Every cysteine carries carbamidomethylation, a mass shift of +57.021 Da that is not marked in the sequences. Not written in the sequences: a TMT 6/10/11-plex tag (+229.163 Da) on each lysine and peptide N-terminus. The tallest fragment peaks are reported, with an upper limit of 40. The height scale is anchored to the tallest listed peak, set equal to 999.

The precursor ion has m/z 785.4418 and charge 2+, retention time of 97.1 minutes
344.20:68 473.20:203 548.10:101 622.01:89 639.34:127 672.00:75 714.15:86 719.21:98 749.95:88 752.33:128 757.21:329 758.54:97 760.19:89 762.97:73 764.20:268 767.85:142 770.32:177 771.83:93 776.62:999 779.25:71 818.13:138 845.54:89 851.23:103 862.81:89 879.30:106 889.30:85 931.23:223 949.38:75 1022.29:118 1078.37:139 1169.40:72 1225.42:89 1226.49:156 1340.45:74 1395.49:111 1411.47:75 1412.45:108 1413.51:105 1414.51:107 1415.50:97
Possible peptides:
1. NGFGNVLFFGLR, probability 99%
Elemental formula: C72[13C]4H113N18[15N]O17 | Calculated mass: 1568.8666 Da | Precursor mass error: +1.5 ppm | Share of listed intensity explained: 50% | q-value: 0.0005 | From protein: Mitochondrial nicotinamide adenine dinucleotide transporter SLC25A51 (Slc25a51, Q5HZI9) | Residues: 184-195 | Species: Mus musculus | Observed mass: 1568.869 Da | Residues the ladder does not order: G4-N5, G10-L11
Peak labels:
ion	m/z
p-H2O(2+)	776.62
b7	931.23
y11	1226.49
b8	1078.37
b6	818.13
y6	752.33
y5	639.34
y9	1022.29
b11	1395.49
y7	851.23
b3	548.10
b5	719.21
y5-NH3	622.01
b9	1225.42
y10	1169.40
b1	344.20

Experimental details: The origin of the sample is Mus musculus. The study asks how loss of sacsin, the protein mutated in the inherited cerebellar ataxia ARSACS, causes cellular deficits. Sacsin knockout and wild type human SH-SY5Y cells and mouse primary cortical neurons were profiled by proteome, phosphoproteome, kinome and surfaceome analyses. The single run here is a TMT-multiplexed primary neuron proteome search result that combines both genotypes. Proteins were subjected to digestion with trypsin. Frag. method: CID. Fragment tolerance: 0.5 m/z.